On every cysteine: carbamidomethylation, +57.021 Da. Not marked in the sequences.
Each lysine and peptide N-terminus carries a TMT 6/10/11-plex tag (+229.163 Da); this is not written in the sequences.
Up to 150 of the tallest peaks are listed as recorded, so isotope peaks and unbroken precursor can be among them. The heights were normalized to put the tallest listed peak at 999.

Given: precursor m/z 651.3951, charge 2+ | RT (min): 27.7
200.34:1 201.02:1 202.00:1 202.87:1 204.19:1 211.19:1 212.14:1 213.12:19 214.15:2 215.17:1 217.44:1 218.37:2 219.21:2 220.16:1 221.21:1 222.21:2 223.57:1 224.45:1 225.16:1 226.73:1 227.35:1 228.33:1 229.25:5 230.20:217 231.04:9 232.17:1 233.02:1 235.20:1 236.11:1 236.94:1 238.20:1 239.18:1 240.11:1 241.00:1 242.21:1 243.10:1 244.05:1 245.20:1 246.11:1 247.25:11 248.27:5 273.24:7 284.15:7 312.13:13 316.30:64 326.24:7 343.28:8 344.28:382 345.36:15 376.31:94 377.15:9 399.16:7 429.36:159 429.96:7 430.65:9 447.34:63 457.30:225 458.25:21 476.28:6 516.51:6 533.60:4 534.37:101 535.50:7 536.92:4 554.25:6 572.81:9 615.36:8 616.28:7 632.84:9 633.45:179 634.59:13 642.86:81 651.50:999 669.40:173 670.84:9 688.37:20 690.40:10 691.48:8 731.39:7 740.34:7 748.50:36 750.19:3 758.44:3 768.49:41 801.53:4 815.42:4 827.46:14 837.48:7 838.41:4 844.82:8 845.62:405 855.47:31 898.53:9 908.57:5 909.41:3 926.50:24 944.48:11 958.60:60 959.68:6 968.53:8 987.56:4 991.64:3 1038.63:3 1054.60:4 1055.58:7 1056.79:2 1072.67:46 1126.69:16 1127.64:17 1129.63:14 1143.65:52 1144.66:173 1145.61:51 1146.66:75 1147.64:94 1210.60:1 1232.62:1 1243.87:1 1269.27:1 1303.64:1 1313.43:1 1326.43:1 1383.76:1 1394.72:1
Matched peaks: 845.62 -> y6+; 344.28 -> b1+; 457.30 -> b2+; 633.45 -> y4+; 669.40 -> b4+; 429.36 -> a2+; 534.37 -> y3+; 376.31 -> y1+; 316.30 -> a1+; 447.34 -> y2+; 958.60 -> y7+; 768.49 -> b5+; 748.50 -> y5+; 855.47 -> b6+; 926.50 -> b7+; 458.25 -> b2+ 13C; 634.59 -> y4+ 13C; 898.53 -> a7+; 377.15 -> y1+ 13C; 535.50 -> y3+ 13C; 959.68 -> y7+ 13C
Top candidate: NLPDVSAK [99%]
Precursor mass error: +0.0 ppm | From protein: Ketohexokinase (Khk, P97328) | Position in protein: 116-123 | Taxon: Mus musculus | Neutral mass: 1300.776 Da

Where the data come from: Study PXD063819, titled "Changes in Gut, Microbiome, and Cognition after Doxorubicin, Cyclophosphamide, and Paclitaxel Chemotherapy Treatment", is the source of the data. The sample under study is from Mus musculus. Digestion: trypsin. Data acquired on Orbitrap Eclipse. Fragment masses are of low resolution, good to about 0.5 m/z.